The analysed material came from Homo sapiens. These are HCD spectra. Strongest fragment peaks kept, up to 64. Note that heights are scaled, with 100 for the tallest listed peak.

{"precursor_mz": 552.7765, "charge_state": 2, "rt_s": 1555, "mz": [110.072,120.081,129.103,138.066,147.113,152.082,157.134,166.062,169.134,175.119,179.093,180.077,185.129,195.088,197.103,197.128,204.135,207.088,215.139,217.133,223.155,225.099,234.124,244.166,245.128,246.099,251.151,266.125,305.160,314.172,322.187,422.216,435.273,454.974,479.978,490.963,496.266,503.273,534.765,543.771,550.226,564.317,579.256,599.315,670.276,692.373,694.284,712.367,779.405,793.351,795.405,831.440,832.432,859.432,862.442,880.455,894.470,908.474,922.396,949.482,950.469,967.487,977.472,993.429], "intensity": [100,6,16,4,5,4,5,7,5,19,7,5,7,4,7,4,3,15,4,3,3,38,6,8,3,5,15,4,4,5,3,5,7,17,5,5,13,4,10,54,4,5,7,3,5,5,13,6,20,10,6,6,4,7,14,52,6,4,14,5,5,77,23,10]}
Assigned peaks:
| m/z | ion |
|---|---|
| 175.119 | y1 +R |
| 322.187 | y2 +F |
| 435.273 | y3 +I |
| 564.317 | y4 +E |
| 692.373 | y5 +Q |
| 779.405 | y6 +S |
| 880.455 | y7 +T |
| 967.487 | y8 +S |
| 225.099 | b2 +HS |
| 670.276 | b6 |
| 305.160 | y2-NH3 |
| 862.442 | y7-H2O |
| 949.482 | y8-H2O |
| 950.469 | y8-NH3 |
| 207.088 | b2-H2O |
| 197.103 | a2 |
| 543.771 | prec-H2O++ |
| 110.072 | immonium H |
| 120.081 | immonium F |
Best match: HSTSQEIFR (confidence 0.99)
Modified residues: none
Chemical formula: C47H73N15O16
Calculated mass: 1103.5360 Da
Error: +2.2 ppm
Matched intensity: 59%
Backbone bonds with an ion: 8 of 8
Protein match: Zinc finger protein 232 (ZNF232, Q9UNY5)
Protein positions: 71-79
Precursor neutral mass: 1103.538 Da